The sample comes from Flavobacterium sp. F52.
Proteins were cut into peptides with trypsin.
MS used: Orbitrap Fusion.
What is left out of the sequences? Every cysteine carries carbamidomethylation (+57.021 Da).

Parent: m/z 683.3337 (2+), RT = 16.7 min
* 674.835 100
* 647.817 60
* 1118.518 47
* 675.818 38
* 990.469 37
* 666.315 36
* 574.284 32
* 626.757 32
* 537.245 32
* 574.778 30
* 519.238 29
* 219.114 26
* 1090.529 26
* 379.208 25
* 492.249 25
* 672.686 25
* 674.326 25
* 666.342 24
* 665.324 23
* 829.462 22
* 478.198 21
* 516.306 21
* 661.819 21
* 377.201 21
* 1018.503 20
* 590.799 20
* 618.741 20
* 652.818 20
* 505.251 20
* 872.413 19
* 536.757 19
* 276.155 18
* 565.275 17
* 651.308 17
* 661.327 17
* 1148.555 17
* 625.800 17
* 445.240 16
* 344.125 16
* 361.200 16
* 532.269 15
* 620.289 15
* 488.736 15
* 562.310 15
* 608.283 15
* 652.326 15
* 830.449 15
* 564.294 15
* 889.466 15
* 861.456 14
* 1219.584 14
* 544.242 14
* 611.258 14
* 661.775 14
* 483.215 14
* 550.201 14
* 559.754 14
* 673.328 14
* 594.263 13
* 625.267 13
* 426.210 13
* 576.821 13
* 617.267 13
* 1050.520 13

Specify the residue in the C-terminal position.
Lysine, written K.

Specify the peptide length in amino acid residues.
Length: 11 residues.

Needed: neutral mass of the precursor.
The m/z less the proton mass (1.00728), all multiplied by 2, is 1364.653 Da.

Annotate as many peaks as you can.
{"219.114": "b2+", "276.155": "y2+", "377.201": "y3+", "445.240": "y7++", "536.757": "b9-H2O++", "537.245": "b9-NH3++", "565.275": "y9-H2O++", "574.284": "y9++", "620.289": "y5+", "647.817": "y10++", "674.326": "precursor-H2O++", "674.835": "precursor-NH3++", "889.466": "y7+", "1018.503": "y8+", "1090.529": "b9+"}

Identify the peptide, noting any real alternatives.
AFEELRENTEK
Match confidence: confident, 99%

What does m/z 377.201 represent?
m/z 377.201 represents y3+, namely the last 3 residues (TEK), charge 1+.

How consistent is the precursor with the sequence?
The m/z calculates to 683.3359, so the error is -3.2 ppm.

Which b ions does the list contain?
b2 and b9.

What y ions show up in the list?
y2, y3, y5, y7, y8, y9 and y10.